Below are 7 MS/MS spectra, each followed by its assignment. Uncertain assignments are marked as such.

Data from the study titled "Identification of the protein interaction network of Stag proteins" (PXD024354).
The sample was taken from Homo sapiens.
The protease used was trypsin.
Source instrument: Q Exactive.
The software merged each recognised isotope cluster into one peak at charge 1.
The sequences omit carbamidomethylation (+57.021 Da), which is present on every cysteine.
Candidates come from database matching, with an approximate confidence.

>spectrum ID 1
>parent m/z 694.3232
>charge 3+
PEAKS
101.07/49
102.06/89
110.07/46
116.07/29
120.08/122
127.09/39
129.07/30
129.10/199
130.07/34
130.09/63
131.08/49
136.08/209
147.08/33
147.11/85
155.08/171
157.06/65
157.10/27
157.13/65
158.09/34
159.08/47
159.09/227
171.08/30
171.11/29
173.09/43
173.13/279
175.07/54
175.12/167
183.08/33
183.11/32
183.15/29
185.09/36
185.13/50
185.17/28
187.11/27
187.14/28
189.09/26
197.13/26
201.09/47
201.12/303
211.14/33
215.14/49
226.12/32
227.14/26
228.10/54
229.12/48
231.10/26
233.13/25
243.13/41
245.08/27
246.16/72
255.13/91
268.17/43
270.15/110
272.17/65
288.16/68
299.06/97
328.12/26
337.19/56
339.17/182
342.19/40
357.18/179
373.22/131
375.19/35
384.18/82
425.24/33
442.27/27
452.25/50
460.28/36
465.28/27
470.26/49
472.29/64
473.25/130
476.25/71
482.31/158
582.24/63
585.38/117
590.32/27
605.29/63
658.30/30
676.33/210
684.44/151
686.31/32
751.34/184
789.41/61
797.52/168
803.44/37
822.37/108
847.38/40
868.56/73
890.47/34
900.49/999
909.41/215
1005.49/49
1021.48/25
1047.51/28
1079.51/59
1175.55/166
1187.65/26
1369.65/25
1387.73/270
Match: SSATSGDIWPGLSAYDNSPR
Estimated probability: 90%
Competing matches: none
Monoisotopic mass: 2079.9498 Da; Species: Homo sapiens
Fragment ions: 136.08 is imm. Y, 147.08 is a_2+, 157.06 is b_2-H2O+, 158.09 is y_1-NH3+, 159.09 is imm. W, 175.07 is b_2+, 175.12 is y_1+, 228.10 is b_3-H2O+, 272.17 is y_2+, 473.25 is y_4+, 751.34 is y_6+, 822.37 is y_7+, 909.41 is y_8+, 1079.51 is y_10+

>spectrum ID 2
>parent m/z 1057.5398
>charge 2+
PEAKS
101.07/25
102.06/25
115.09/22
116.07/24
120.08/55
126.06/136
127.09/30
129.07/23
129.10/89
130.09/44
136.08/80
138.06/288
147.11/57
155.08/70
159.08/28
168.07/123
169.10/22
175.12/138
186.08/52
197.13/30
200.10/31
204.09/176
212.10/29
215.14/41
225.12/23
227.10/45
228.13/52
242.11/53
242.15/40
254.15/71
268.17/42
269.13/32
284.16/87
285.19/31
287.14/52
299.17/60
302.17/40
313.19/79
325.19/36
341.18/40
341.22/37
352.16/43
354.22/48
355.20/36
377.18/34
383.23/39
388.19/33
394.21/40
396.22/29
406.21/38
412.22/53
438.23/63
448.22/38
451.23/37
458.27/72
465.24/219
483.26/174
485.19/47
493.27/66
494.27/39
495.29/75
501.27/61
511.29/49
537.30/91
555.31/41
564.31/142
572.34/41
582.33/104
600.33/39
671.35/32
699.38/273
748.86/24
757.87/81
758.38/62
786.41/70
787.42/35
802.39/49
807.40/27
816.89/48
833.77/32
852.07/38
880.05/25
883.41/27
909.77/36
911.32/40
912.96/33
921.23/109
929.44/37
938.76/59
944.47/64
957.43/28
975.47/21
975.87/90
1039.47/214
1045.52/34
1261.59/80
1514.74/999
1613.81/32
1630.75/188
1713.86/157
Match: GAASTLVPGVSETSASPGSPSVR
Estimated probability: 99%
Competing matches: none
Monoisotopic mass: 2113.0651 Da; Species: Homo sapiens
Fragment ions: 101.07 is a_2+, 102.06 is imm. E, 129.07 is b_2+, 175.12 is y_1+, 200.10 is b_3+, 242.11 is internal SPG, 254.15 is internal VPG, 269.13 is b_4-H2O+, 284.16 is internal PSV, 287.14 is b_4+, 302.17 is internal STL, 341.18 is internal PGVS, 388.19 is b_5+, 458.27 is y_4+, 483.26 is b_6-H2O+, 501.27 is b_6+, 572.34 is a_7+, 582.33 is b_7-H2O+, 600.33 is b_7+, 699.38 is y_7+, 748.86 is y_16-H2O++, 757.87 is y_16++, 786.41 is y_8+, 807.40 is y_17++, 944.47 is y_10+, 1045.52 is y_11+, 1261.59 is y_13+, 1514.74 is y_16+, 1613.81 is y_17+

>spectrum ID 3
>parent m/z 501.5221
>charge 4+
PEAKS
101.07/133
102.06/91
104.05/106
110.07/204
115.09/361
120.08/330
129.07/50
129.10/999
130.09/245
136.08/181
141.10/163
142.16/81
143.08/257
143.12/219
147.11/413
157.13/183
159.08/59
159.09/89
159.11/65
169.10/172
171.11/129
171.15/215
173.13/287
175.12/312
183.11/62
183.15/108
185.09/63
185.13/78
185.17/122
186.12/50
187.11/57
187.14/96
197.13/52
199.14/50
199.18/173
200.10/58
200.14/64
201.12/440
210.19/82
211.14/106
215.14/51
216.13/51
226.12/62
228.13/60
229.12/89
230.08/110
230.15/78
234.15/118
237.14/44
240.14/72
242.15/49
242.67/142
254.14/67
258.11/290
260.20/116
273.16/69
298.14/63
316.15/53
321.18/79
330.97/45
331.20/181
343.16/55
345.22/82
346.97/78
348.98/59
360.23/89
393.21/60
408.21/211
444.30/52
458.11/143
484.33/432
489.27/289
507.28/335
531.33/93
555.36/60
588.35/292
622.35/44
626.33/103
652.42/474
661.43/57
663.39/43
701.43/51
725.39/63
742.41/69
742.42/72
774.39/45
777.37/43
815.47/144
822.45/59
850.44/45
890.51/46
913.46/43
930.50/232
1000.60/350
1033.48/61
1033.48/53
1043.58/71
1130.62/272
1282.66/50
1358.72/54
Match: NKKPLIQEESDTIVSSSK
Estimated probability: 85%
Competing matches: another sequence or form (15%)
Monoisotopic mass: 2002.0582 Da; Species: Homo sapiens
Fragment ions: 101.07 is imm. Q, 102.06 is imm. E, 129.10 is y_1-H2O+, 130.09 is y_1-NH3+, 147.11 is y_1+, 186.12 is b_3++, 216.13 is y_2-H2O+, 226.12 is b_2-NH3+, 234.15 is y_2+, 254.14 is y_5++, 321.18 is y_3+, 408.21 is y_4+, 489.27 is y_5-H2O+, 507.28 is y_5+, 1282.66 is b_11+

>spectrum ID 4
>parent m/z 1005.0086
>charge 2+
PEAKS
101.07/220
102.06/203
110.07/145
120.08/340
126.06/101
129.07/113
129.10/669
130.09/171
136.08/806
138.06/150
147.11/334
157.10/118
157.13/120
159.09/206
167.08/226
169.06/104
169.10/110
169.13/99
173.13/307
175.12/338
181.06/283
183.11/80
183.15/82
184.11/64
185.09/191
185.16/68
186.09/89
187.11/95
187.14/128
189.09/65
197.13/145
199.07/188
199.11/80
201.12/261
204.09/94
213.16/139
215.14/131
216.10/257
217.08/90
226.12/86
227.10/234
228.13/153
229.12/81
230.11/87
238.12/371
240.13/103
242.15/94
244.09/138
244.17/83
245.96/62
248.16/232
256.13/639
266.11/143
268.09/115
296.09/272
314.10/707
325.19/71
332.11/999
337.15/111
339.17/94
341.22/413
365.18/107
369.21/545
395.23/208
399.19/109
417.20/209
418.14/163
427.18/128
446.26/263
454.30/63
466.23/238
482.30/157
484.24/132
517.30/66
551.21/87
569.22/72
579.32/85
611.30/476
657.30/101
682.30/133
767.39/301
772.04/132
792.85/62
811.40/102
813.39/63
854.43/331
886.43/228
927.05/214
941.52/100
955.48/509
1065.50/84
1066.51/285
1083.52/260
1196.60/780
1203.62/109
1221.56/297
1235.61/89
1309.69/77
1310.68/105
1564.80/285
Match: ESDLPSAILQTSGVSEFTK
Estimated probability: 99%
Competing matches: none
Monoisotopic mass: 2008.0001 Da; Species: Homo sapiens
Fragment ions: 101.07 is imm. Q, 102.06 is a_1+, 120.08 is imm. F, 129.10 is y_1-H2O+, 130.09 is y_1-NH3+, 147.11 is y_1+, 189.09 is a_2+, 199.07 is b_2-H2O+, 217.08 is b_2+, 238.12 is internal PSA-H2O, 248.16 is y_2+, 256.13 is internal PSA, 314.10 is b_3-H2O+, 332.11 is b_3+, 369.21 is internal LPSA, 395.23 is y_3+, 427.18 is b_4-H2O+, 482.30 is internal PSAIL, 611.30 is y_5+, 682.30 is b_7-H2O+, 767.39 is y_7+, 813.39 is b_8+, 854.43 is y_8+, 955.48 is y_9+, 1066.51 is y_10-NH3+, 1083.52 is y_10+, 1196.60 is y_11+, 1309.69 is y_12+, 1564.80 is y_15+

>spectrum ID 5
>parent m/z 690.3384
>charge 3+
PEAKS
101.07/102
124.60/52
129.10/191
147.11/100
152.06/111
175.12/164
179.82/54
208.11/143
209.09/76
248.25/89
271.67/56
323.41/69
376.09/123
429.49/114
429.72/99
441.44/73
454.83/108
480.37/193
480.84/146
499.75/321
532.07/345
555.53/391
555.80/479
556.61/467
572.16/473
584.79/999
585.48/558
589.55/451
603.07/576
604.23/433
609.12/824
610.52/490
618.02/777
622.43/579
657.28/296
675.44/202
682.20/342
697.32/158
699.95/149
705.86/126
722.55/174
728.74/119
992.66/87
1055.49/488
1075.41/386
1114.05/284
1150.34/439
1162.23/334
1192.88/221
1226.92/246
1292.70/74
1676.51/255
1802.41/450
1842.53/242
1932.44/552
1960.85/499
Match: not identified

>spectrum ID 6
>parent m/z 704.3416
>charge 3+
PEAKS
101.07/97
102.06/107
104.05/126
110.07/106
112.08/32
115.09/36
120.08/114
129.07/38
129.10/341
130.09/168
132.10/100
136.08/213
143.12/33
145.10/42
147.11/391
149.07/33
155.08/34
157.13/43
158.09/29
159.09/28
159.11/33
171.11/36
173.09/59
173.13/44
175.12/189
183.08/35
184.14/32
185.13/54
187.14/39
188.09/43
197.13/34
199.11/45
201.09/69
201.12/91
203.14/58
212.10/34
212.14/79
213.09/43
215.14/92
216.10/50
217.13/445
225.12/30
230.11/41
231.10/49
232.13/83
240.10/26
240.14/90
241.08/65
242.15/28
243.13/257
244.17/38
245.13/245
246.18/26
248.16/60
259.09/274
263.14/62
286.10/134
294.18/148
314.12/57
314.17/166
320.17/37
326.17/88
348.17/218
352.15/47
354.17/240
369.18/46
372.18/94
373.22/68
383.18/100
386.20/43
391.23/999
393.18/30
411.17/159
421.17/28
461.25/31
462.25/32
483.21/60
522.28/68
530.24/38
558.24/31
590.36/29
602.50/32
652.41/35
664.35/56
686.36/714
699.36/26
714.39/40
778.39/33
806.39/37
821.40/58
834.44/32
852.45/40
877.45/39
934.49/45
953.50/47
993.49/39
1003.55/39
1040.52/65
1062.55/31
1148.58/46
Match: no reliable match

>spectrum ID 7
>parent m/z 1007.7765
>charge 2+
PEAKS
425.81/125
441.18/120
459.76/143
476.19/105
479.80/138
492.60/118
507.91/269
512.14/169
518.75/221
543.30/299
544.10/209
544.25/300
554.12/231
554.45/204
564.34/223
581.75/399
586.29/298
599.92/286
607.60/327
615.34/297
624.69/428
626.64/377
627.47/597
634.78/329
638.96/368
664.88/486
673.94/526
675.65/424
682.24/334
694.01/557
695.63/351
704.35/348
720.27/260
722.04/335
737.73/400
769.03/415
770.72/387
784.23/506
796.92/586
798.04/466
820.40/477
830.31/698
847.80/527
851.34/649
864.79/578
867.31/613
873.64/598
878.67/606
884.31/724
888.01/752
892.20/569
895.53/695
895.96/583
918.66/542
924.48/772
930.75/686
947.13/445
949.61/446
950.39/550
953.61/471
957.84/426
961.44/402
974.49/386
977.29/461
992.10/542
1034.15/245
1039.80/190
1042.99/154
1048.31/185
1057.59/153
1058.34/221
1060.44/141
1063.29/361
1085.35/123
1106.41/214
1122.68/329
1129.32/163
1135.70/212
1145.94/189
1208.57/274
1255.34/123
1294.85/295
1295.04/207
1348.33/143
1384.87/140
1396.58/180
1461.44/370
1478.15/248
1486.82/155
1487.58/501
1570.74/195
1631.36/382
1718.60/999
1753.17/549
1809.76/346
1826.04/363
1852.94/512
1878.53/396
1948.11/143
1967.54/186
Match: unassigned